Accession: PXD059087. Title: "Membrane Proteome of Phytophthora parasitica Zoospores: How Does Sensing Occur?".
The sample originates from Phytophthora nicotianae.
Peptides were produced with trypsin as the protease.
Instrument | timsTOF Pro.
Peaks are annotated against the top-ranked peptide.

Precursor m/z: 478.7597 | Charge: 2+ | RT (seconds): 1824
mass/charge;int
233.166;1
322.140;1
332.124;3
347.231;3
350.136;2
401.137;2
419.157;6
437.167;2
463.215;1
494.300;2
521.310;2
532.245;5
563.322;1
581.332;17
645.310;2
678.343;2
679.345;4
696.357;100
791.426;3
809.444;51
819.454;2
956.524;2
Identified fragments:
ion	m/z
y3 +SIK	347.23
y4 +F	494.30
y5 +S	581.33
y6 +D	696.36
y7 +L	809.44
y5-H2O	563.32
y6-H2O	678.34
y7-H2O	791.43
a2	233.17
int. SFS	322.14
int. DSF-H2O	332.12
int. DSF	350.14
int. DSFS	437.17
Assignment: FLDSFSIK
Chance of being right: 0.99
Other contenders: none found
Mods: none
Molecular formula: C46H69N9O13
Mass error: +3.5 ppm
Intensity explained: 88%
Cleavages seen: 5 of 7
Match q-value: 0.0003
Observed mass: 955.505 Da